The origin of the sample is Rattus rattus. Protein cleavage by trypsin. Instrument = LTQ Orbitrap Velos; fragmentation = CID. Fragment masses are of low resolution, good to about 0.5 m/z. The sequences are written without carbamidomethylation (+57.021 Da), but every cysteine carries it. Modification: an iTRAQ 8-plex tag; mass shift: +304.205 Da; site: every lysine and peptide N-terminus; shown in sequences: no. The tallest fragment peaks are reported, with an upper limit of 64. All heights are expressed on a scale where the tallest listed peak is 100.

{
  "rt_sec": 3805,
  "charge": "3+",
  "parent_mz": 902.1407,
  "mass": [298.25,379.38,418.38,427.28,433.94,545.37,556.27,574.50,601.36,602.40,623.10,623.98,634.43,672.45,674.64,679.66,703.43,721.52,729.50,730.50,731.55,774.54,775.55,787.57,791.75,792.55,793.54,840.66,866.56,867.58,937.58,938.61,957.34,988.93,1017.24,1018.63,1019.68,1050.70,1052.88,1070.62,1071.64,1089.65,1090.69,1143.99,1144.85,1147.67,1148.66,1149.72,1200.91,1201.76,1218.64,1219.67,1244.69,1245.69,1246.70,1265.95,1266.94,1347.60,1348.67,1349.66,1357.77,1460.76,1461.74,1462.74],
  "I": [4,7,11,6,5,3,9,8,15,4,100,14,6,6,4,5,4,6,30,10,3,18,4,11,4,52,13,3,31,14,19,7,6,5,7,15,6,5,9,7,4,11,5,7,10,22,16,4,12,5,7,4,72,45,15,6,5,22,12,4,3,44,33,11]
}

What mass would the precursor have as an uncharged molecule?
2703.400 Da, found by subtracting 1.00728 from the m/z and multiplying the difference by 3.

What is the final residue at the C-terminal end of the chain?
Arginine (R).

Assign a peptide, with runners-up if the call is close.
1) ISESAPEAEELPPIAHGAPITDR, probability 99%

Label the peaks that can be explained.
623.10: y12++
1244.69: y12+
792.55: b5+
1245.69: y12+ isotope
1460.76: b11+
1461.74: b11+ isotope
866.56: y8+
729.50: y7+
1147.67: y11+
1347.60: b10+
937.58: y9+
774.54: b5-H2O+
1148.66: y11+ isotope
1018.63: b7+
601.36: y5+
867.58: y8+ isotope
793.54: b5+ isotope
1348.67: b10+ isotope
418.38: b1+
1089.65: b8+
730.50: y7+ isotope
1052.88: b18++
574.50: y11++
1017.24: b17++
938.61: y9+ isotope
1218.64: b9+
721.52: b4+
672.45: y6+
1019.68: b7+ isotope
1265.95: b22++
634.43: b3+
957.34: y18++
1050.70: y10+
679.66: y13++
1090.69: b8+ isotope
433.94: y8++
703.43: b4-H2O+
775.55: b5-H2O+ isotope
602.40: y5+ isotope
1219.67: b9+ isotope
1357.77: y13+